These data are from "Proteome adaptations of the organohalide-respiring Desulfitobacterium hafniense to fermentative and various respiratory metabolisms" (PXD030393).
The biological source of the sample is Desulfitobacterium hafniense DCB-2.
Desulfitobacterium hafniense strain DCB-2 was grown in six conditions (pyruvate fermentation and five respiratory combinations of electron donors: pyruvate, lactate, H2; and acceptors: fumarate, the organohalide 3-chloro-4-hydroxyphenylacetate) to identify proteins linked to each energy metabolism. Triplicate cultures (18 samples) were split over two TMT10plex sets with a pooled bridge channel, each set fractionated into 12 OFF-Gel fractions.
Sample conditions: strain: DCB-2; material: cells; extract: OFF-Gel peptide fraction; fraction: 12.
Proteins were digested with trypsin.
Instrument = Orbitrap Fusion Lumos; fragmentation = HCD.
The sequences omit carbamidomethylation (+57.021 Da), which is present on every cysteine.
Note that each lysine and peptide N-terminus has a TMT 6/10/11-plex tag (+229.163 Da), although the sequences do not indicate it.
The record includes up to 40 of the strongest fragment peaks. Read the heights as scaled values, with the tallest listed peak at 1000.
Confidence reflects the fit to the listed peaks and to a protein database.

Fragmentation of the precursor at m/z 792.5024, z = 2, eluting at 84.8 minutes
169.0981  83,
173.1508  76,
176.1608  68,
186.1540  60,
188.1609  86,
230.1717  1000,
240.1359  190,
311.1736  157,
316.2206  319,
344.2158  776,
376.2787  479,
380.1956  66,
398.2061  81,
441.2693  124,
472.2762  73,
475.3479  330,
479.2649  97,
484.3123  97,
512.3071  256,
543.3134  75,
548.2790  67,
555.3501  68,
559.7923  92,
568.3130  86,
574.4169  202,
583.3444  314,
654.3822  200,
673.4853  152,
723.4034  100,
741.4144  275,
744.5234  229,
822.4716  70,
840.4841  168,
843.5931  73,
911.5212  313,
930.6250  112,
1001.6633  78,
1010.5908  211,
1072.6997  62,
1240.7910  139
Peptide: NPAAASVAVVVK
Posterior probability: 99%
Modifications: only the fixed ones; Calculated mass: 1582.9812 Da; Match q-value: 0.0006; Source protein: Putative cell wall binding repeat 2-containing protein (Dhaf_4483, B8FWI6); Observed mass: 1582.990 Da; Specificity: one end was not made by the enzyme
Interpreted peaks:
169.0981  83 (int. PA),
173.1508  76 (unassigned),
176.1608  68 (unassigned),
186.1540  60 (unassigned),
188.1609  86 (unassigned),
230.1717  1000 (tag ion),
240.1359  190 (int. PAA),
311.1736  157 (int. PAAA),
316.2206  319 (a(1)),
344.2158  776 (b(1)),
376.2787  479 (y(1)),
380.1956  66 (unassigned),
398.2061  81 (int. PAAAS),
441.2693  124 (b(2)),
472.2762  73 (unassigned),
475.3479  330 (y(2)),
479.2649  97 (unassigned),
484.3123  97 (a(3)),
512.3071  256 (b(3)),
543.3134  75 (unassigned),
548.2790  67 (unassigned),
555.3501  68 (a(4)),
559.7923  92 (unassigned),
568.3130  86 (unassigned),
574.4169  202 (y(3)),
583.3444  314 (b(4)),
654.3822  200 (b(5)),
673.4853  152 (y(4)),
723.4034  100 (b(6)-18),
741.4144  275 (b(6)),
744.5234  229 (y(5)),
822.4716  70 (b(7)-18),
840.4841  168 (b(7)),
843.5931  73 (y(6)),
911.5212  313 (b(8)),
930.6250  112 (y(7)),
1001.6633  78 (y(8)),
1010.5908  211 (b(9)),
1072.6997  62 (y(9)),
1240.7910  139 (y(11))